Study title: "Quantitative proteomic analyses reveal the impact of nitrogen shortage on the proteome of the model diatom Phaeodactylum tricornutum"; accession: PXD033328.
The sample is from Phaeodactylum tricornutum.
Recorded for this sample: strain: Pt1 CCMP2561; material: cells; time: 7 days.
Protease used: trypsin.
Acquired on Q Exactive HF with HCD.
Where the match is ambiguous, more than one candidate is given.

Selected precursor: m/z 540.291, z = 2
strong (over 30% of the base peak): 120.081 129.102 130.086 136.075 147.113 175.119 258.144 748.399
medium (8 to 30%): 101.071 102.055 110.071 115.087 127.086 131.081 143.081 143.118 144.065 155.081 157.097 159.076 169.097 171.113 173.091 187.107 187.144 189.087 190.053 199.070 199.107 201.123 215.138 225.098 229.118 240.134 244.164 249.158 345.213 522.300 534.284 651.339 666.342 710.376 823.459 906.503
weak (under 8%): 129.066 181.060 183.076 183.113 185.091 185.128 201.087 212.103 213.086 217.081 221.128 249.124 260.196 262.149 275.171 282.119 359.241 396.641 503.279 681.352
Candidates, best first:
  VAEVFTGTAGK 98%
Modified residues: none
Elemental formula: C48H78N12O16
Calculated monoisotopic mass: 1078.5659 Da
Cleavages seen: 5 of 10
Protein match: ATP synthase subunit beta (atpB, B7FS46)
Protein positions: 446-456
Cleavage: one end was not made by the enzyme
Order not fixed by the main ion series: V1-A2, E3-V4, T6-T8, A9-G10
Interpreted peaks: y1-H2O at 129.102, immonium F at 120.081, y1 at 147.113, y1-NH3 at 130.086, y3-NH3 at 258.144, immonium E at 102.055, b2 at 171.113, a2 at 143.118, y2-NH3 at 187.107, y6 at 534.284, y3 at 275.171, y7 at 681.352